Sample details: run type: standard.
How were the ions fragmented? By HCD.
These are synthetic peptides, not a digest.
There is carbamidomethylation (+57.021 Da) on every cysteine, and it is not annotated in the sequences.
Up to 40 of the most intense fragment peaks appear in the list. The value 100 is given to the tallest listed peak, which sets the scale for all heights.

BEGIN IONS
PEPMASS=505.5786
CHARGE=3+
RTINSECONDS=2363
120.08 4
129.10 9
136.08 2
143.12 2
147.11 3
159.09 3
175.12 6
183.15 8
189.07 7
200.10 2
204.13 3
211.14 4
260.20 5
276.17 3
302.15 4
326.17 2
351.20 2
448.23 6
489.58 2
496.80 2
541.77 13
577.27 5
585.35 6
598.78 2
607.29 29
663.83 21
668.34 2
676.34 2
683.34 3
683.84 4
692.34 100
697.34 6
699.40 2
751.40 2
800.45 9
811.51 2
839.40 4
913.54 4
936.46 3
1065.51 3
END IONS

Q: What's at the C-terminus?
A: R, that is, arginine.

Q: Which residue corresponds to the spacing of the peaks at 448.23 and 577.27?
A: The observed gap, 129.04, agrees with the residue mass of glutamate (E), 129.04.

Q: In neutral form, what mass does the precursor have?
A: Computed: 1513.714 Da. Method: (m/z − 1.00728) × 3.

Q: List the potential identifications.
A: MGLMSRYVESWR (99%)

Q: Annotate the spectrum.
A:
| m/z | ion |
|---|---|
| 692.34 | y11 2+ |
| 607.29 | y9 2+ |
| 663.83 | y10 2+ |
| 541.77 | y8 2+ |
| 189.07 | b2 |
| 448.23 | y3 |
| 175.12 | y1 |
| 577.27 | y4 |
| 683.84 | y11-NH3 2+ |
| 302.15 | b3 |
| 159.09 | imm W |
| 683.34 | y11-H2O 2+ |
| 1065.51 | y8-NH3 |
| 598.78 | y9-NH3 2+ |
| 136.08 | imm Y |